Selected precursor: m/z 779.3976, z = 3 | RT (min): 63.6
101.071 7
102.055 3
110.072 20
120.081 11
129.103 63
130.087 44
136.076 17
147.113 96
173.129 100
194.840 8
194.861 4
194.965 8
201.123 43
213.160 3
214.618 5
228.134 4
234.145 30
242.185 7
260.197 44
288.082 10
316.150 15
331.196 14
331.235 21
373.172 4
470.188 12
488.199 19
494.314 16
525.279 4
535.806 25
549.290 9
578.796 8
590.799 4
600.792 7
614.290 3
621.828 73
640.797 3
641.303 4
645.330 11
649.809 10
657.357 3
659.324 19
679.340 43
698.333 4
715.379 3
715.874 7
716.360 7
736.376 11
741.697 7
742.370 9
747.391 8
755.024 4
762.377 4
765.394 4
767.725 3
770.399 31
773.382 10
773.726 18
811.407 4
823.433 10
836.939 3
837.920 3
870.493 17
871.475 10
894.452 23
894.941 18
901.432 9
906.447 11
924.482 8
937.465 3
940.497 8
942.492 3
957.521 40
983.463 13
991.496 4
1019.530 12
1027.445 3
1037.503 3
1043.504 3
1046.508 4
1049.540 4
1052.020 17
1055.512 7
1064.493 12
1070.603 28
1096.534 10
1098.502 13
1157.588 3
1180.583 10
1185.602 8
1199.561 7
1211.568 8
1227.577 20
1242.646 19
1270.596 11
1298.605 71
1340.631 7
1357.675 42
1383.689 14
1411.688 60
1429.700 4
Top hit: LNQGTERHLMHLELDISDSK
Estimated confidence: very likely
Precursor error: +5.1 ppm
Matched intensity: 31%
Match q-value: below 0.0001
Organism: Mus musculus
Neutral mass: 2335.171 Da
Order not shown by the fragments: Q3-L9, E13-L14, I16-D18
Explained peaks: 101.071 = imm Q, 102.055 = imm E, 110.072 = imm H, 129.103 = y1-18, 130.087 = y1-17, 147.113 = y1, 228.134 = b2, 234.145 = y2, 316.150 = internal-DIS, 525.279 = b9^2, 549.290 = y5, 578.796 = y10^2, 590.799 = b10^2, 659.324 = b11^2, 715.874 = b12^2, 741.697 = y19^3, 773.382 = parent-18^3, 773.726 = parent-17^3, 836.939 = b14^2, 894.452 = b15^2, 906.447 = y8, 942.492 = b16-17^2, 1019.530 = y9, 1043.504 = b18-17^2, 1046.508 = y18-17^2, 1049.540 = b9, 1052.020 = b18^2, 1180.583 = b10, 1270.596 = y11-17, 1383.689 = y12-17

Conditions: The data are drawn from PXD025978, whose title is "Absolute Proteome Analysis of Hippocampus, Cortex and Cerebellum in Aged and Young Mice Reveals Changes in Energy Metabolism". The sample was obtained from Mus musculus. Sample details: strain: C57BL/10J; extract: SDS lysate, MED FASP LysC and trypsin digest. The digest was prepared with trypsin. How were the spectra acquired? On Q Exactive HF, using HCD.